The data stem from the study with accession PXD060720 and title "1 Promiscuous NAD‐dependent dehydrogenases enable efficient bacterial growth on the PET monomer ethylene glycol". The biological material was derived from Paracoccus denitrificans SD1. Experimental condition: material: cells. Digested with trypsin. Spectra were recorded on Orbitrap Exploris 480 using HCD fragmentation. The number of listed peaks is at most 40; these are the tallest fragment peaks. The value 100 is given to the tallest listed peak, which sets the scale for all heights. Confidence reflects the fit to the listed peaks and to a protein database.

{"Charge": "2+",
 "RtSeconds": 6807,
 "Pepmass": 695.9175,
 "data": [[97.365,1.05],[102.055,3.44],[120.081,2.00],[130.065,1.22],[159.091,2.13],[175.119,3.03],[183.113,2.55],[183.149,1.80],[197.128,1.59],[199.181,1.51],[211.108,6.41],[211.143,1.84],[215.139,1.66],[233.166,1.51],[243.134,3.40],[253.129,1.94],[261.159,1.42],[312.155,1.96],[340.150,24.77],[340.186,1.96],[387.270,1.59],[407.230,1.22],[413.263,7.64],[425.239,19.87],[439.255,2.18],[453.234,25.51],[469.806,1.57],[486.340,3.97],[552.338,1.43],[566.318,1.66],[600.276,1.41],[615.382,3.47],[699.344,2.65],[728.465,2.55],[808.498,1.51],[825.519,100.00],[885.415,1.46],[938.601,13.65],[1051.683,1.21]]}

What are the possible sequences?
  [Gln->pyro-Glu]-QVEIIPLEVIVR, 0.99

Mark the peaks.
825.519 (y7), 453.234 (b4), 340.150 (b3), 425.239 (a4), 938.601 (y8), 413.263 (y7²⁺), 211.108 (b2), 486.340 (y4), 615.382 (y5), 102.055 (E immonium), 243.134 (internal EI), 175.119 (y1), 183.113 (a2), 728.465 (y6), 439.255 (internal PLEV), 312.155 (a3), 340.186 (internal PLE), 211.143 (internal IP), 183.149 (internal IP-CO), 566.318 (b5), 215.139 (internal EI-CO), 387.270 (y3), 469.806 (y8²⁺), 808.498 (y7-NH3), 552.338 (internal PLEVI), 1051.683 (y9)

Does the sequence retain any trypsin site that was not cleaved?
The peptide contains none.

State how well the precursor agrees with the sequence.
With a calculated m/z of 695.9189, the error comes to -1.9 ppm.

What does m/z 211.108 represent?
m/z 211.108 represents b2, namely the first 2 residues (QV), charge 1+.